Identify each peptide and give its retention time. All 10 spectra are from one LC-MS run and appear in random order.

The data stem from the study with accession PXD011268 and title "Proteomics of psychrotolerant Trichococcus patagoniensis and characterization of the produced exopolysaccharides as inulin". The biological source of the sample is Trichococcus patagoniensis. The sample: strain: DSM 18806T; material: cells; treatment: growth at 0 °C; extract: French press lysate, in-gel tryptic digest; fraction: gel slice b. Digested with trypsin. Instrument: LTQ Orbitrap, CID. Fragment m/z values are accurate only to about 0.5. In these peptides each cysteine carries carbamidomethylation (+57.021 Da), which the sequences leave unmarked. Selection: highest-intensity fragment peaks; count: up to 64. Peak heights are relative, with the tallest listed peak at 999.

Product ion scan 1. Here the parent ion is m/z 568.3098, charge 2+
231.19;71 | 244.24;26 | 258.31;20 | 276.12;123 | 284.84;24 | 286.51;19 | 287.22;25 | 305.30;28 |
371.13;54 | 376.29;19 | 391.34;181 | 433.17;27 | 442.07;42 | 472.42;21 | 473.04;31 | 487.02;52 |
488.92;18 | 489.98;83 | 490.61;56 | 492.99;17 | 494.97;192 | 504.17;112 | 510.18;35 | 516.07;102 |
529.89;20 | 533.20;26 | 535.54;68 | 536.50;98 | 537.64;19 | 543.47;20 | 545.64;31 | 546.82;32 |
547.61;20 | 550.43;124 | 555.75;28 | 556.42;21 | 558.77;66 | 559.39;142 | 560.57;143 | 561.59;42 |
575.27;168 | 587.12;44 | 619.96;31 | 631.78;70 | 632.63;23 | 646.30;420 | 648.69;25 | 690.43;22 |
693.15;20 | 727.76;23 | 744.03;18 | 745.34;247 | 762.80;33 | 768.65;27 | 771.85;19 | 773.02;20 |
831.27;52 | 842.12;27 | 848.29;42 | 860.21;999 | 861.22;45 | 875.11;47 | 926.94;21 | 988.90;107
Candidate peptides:
- FKDVAAAQGTK 99%
Matched peaks:
- 276.12: b2
- 287.22: y3-H2O
- 305.30: y3
- 391.34: b3
- 433.17: y4
- 473.04: b4-NH3
- 489.98: b4
- 494.97: y10++
- 504.17: y5
- 559.39: p-H2O++
- 575.27: y6
- 646.30: y7
- 745.34: y8
- 831.27: b8
- 860.21: y9
- 861.22: y9 isotope
Eluted at 10.6 min

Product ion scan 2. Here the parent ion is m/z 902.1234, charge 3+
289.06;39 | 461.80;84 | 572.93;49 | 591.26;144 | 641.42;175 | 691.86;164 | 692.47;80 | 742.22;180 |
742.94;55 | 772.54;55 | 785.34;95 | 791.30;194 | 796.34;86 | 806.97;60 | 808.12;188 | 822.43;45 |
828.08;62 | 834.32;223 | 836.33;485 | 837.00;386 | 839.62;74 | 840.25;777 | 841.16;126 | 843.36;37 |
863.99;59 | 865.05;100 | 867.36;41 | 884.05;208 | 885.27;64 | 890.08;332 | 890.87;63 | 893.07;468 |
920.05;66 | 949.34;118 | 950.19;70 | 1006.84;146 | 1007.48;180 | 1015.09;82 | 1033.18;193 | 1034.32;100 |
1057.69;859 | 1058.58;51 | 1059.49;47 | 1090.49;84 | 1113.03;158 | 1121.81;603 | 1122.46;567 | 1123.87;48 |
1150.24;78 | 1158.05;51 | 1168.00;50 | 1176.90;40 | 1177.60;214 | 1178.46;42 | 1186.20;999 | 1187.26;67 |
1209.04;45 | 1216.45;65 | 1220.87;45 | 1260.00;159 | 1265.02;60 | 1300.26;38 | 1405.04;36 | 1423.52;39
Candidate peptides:
- DAFQETDIIGMTTPVTKYNYQIR 99%
Matched peaks:
- 461.80: b4 or y11+++
- 572.93: b5-H2O
- 591.26: b5
- 641.42: y10++
- 691.86: y11++
- 742.22: y12++
- 806.97: b7
- 808.12: y13++
- 836.33: y14++
- 840.25: y21+++
- 893.07: y15++
- 920.05: b8
- 949.34: y16++
- 1007.48: y17++
- 1033.18: b9
- 1034.32: b9 isotope
- 1057.69: y18++
- 1090.49: b10
- 1113.03: y19-H2O++
- 1121.81: y19++
- 1176.90: y20-H2O++
- 1186.20: y20++
- 1209.04: b21++
- 1260.00: y21++
- 1423.52: b13
Eluted at 41.2 min

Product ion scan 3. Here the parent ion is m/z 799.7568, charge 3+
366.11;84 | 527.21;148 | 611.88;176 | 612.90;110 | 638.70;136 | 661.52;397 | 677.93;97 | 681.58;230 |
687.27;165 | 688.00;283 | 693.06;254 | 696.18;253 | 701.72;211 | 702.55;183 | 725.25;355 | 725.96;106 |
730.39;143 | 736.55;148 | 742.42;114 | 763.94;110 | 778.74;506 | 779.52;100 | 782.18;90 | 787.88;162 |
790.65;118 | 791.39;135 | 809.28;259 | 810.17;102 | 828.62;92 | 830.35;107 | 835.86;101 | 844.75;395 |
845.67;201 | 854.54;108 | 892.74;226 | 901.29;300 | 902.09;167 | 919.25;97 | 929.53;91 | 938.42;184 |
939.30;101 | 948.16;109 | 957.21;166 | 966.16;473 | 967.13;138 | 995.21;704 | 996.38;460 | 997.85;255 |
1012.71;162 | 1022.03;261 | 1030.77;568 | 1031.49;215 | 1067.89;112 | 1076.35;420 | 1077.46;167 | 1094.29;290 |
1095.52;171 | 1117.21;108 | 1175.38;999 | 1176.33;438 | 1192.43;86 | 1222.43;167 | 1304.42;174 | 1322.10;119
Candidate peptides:
- [Gln->pyro-Glu]-QIIEELTHEVKVGEIYEGTVK 99%
Matched peaks:
- 611.88: y11++
- 661.52: y12++
- 696.18: y6
- 701.72: b12++
- 725.25: y19+++
- 725.96: y13++
- 730.39: b13++
- 809.28: y7
- 844.75: y15++
- 901.29: y16++
- 938.42: y8
- 939.30: y8 isotope
- 966.16: y17++
- 995.21: y9
- 996.38: y9 isotope
- 997.85: b17++
- 1030.77: y18++
- 1076.35: b9 or b19++
- 1094.29: y10
- 1175.38: b10
- 1176.33: b10 isotope
- 1222.43: y11
Eluted at 49.8 min

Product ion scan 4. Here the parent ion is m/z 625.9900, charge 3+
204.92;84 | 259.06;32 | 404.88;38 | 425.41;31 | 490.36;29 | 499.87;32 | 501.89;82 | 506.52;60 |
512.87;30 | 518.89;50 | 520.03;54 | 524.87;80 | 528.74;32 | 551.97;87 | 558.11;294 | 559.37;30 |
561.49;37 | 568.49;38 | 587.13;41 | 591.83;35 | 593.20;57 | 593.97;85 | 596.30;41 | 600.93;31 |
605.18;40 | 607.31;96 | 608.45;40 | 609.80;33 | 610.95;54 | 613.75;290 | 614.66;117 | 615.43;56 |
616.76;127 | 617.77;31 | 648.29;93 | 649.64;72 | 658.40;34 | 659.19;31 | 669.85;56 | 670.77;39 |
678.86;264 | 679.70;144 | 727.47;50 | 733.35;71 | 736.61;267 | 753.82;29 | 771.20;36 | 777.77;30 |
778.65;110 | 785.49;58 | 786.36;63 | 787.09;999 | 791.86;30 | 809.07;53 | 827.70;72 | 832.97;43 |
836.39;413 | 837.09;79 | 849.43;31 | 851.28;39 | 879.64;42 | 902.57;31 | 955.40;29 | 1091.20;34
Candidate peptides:
- GFVTDIGGRTSHSAIMAR 99%
Matched peaks:
- 204.92: b2
- 490.36: y4
- 558.11: y16+++
- 593.97: y11++
- 607.31: y17+++
- 613.75: y12-NH3++ or y12-H2O++
- 648.29: y6
- 658.40: b13++
- 678.86: y13++
- 736.61: y14++
- 785.49: y7
- 787.09: y15++
- 836.39: y16++
Eluted at 25.6 min

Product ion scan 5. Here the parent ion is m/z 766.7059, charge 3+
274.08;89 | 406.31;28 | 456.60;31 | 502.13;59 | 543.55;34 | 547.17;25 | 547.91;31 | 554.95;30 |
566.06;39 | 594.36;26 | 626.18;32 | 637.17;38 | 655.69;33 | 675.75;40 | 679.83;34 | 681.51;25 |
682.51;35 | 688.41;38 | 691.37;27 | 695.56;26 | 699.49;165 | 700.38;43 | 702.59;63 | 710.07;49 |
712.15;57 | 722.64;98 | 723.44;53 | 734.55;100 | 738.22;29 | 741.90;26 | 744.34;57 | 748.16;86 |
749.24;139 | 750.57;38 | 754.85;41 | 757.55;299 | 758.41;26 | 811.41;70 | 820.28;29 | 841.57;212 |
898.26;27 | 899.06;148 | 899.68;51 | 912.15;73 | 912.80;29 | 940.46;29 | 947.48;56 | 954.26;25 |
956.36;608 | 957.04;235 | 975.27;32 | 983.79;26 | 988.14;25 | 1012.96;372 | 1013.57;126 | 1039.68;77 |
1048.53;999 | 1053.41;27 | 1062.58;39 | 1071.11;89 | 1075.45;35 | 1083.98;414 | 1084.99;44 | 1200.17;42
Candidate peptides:
- MAALDDEELRELTESYKER 99%
Matched peaks:
- 274.08: b3
- 502.13: b5
- 699.49: y17+++
- 744.34: b13++
- 811.41: y6
- 841.57: y13++
- 899.06: y14++
- 956.36: y15++
- 1012.96: y16++
- 1048.53: y17++
- 1062.58: b18++
- 1083.98: y18++
Eluted at 35.6 min

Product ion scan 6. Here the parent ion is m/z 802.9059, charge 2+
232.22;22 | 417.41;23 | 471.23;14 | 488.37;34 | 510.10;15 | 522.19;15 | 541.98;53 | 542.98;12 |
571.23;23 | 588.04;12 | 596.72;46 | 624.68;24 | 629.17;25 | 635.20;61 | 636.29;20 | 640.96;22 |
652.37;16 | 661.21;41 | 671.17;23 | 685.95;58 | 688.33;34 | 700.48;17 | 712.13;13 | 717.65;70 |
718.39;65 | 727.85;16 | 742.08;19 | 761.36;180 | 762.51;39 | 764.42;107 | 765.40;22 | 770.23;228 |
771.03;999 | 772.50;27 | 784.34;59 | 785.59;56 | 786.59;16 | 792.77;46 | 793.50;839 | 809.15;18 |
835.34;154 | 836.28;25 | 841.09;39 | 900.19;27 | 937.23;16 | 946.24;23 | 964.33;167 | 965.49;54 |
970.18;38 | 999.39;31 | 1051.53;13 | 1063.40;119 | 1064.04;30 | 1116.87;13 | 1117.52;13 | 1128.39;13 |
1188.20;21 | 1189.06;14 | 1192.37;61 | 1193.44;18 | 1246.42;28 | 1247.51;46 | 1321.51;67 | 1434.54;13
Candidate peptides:
- AVIEEVEAEM[Oxidation]AGKGR 99%
Matched peaks:
- 232.22: y2
- 488.37: y5
- 596.72: y11++
- 635.20: y6
- 636.29: y6 isotope
- 661.21: y12++
- 717.65: y13++
- 764.42: y7
- 765.40: y7 isotope
- 770.23: b7
- 793.50: p-H2O++
- 835.34: y8
- 836.28: y8 isotope
- 946.24: y9-H2O
- 964.33: y9
- 965.49: y9 isotope
- 1063.40: y10
- 1192.37: y11
- 1193.44: y11 isotope
- 1321.51: y12
Eluted at 21.7 min

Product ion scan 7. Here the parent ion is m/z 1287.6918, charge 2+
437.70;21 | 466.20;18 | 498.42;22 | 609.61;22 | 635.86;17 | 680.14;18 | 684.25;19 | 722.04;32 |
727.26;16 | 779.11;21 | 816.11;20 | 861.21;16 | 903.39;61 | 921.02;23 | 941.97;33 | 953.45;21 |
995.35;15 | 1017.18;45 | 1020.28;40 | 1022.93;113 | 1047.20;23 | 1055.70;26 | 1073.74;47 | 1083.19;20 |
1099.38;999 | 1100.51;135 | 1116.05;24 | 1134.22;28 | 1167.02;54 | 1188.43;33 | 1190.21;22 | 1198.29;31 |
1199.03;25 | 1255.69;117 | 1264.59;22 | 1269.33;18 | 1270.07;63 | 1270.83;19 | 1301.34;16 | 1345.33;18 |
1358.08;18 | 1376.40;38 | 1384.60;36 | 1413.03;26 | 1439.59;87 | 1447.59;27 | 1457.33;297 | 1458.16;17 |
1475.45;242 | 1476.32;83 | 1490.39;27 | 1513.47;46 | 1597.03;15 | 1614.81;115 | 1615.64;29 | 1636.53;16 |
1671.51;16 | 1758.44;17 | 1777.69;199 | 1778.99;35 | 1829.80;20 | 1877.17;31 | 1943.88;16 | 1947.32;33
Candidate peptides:
- LEVSTPAVYTEEGVPVSADGTVIIK 99%
Matched peaks:
- 680.14: b7-H2O
- 779.11: b8-H2O
- 816.11: y8
- 903.39: y9
- 1022.93: y20++
- 1099.38: y11
- 1100.51: y11 isotope
- 1190.21: b11
- 1198.29: y12
- 1255.69: y13
- 1376.40: b13
- 1384.60: y14
- 1447.59: a14
- 1457.33: b14-H2O
- 1458.16: b14-H2O isotope
- 1475.45: b14
- 1476.32: b14 isotope
- 1513.47: y15
- 1614.81: y16
- 1615.64: y16 isotope
- 1777.69: y17
- 1829.80: b18
Eluted at 37.6 min

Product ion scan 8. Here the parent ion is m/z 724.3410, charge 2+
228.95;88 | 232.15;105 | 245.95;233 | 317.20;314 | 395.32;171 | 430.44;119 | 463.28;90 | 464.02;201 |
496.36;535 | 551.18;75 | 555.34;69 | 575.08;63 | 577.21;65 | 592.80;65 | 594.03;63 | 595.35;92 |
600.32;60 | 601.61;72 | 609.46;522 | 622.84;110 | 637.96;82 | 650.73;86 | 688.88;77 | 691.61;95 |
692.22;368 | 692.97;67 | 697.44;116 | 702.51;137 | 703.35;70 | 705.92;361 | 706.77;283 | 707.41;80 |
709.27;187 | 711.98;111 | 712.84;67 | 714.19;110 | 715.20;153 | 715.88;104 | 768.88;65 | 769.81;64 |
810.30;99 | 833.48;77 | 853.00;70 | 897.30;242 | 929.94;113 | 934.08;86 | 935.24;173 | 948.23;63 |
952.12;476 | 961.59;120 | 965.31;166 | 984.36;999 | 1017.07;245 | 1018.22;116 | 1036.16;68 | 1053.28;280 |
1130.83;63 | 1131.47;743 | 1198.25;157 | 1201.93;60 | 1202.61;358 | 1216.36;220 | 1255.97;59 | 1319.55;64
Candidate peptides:
- NMAFSSTNVTYGR 99%
Matched peaks:
- 228.95: b2-NH3
- 232.15: y2
- 245.95: b2
- 317.20: b3
- 395.32: y3
- 464.02: b4
- 496.36: y4
- 551.18: b5
- 577.21: y5-H2O
- 592.80: y11-H2O++
- 595.35: y5
- 601.61: y11++
- 637.96: b6
- 692.22: y6-NH3
- 709.27: y6
- 715.20: p-H2O++
- 810.30: y7
- 897.30: y8
- 935.24: b9-NH3
- 952.12: b9
- 984.36: y9
- 1036.16: b10-NH3
- 1053.28: b10
- 1131.47: y10
- 1202.61: y11
- 1216.36: b11
Eluted at 24.7 min

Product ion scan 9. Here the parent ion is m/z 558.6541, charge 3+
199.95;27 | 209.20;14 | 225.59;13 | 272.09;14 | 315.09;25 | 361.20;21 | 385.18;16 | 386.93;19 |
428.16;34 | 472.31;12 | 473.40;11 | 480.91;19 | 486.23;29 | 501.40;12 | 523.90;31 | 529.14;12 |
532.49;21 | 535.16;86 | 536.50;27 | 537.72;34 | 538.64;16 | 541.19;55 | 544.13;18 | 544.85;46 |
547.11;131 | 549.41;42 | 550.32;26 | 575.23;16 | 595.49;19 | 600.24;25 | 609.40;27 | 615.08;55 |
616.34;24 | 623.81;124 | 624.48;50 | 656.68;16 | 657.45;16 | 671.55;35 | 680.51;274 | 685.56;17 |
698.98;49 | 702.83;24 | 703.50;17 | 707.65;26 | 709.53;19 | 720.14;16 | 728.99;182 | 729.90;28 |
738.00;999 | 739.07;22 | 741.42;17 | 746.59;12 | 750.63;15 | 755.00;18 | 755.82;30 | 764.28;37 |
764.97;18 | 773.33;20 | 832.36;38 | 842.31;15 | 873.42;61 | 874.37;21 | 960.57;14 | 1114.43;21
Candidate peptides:
- AKDLGTQKEQTITIK 99%
Matched peaks:
- 199.95: b2
- 315.09: b3
- 361.20: y3
- 428.16: b4
- 535.16: y14+++
- 544.85: y9++
- 623.81: y11++
- 680.51: y12++
- 728.99: y13-H2O++
- 738.00: y13++
- 764.28: b14++
- 832.36: y7
Eluted at 15.2 min

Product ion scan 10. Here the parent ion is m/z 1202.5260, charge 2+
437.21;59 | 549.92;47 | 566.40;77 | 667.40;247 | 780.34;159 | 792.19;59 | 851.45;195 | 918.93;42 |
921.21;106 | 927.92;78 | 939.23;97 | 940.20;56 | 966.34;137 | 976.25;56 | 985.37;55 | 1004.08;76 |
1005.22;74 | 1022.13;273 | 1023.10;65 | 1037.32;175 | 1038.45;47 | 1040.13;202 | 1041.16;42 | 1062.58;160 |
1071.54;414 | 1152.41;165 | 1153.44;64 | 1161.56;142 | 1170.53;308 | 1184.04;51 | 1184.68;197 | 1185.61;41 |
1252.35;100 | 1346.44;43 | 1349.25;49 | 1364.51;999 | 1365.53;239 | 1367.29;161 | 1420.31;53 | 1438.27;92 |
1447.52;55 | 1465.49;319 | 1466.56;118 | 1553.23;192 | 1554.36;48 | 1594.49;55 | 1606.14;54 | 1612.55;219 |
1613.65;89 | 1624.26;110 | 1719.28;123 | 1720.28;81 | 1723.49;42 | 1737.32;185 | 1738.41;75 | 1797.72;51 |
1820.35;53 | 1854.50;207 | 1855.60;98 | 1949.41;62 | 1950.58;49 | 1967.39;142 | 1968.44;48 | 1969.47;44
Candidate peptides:
- VYGDDGGQM[Oxidation]TPDDADALTEYVR 99%
Matched peaks:
- 437.21: y3
- 549.92: b5
- 667.40: y5
- 780.34: y6
- 792.19: b8
- 851.45: y7
- 921.21: b9-H2O
- 927.92: y17++
- 939.23: b9
- 940.20: b9 isotope
- 966.34: y8
- 976.25: y18-H2O++
- 985.37: y18++
- 1022.13: b10-H2O
- 1037.32: y9
- 1038.45: y9 isotope
- 1040.13: b10
- 1041.16: b10 isotope
- 1071.54: y20++
- 1152.41: y10
- 1153.44: y10 isotope
- 1252.35: b12
- 1346.44: y12-H2O
- 1349.25: b13-H2O
- 1364.51: y12
- 1365.53: y12 isotope
- 1367.29: b13
- 1420.31: b14-H2O
- 1438.27: b14
- 1447.52: y13-H2O
- 1465.49: y13
- 1466.56: y13 isotope
- 1553.23: b15
- 1554.36: b15 isotope
- 1594.49: y14-H2O
- 1612.55: y14
- 1613.65: y14 isotope
- 1624.26: b16
- 1723.49: y15-NH3
- 1737.32: b17
- 1738.41: b17 isotope
- 1797.72: y16
- 1820.35: b18-H2O
- 1854.50: y17
- 1855.60: y17 isotope
- 1949.41: b19-H2O
- 1967.39: b19
- 1968.44: b19 isotope
Eluted at 32.9 min